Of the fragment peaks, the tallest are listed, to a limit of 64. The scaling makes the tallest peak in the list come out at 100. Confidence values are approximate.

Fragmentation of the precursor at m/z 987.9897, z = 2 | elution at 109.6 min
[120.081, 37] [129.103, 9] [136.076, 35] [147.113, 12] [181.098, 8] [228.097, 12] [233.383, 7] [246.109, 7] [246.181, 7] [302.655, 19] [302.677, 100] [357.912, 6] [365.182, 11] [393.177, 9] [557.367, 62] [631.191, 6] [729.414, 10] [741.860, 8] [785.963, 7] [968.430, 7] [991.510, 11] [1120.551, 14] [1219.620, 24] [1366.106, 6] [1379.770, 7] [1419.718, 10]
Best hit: STGFYSLVEFDGDPTIVK (almost certain, 99%)
Modifications: none
Explained intensity: 58%
Cleavages seen: 9 of 17
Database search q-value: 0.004
Neutral mass: 1973.965 Da
Stretches of unproven order: S1-G3, Y5-L7, F10-D11, G12-D13, P14-I16
Fragment matches:
120.08 → imm. F
129.10 → y1-H2O
136.08 → imm. Y
147.11 → y1
228.10 → b3-H2O
246.11 → b3
246.18 → y2
365.18 → a4
393.18 → b4
557.37 → y5
729.41 → y7
991.51 → y9
1120.55 → y10
1219.62 → y11

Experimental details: Experimental condition: organism: mouse gut metagenome; material: faeces. Proteins were digested with trypsin. How were the spectra acquired? On Q Exactive HF, using HCD.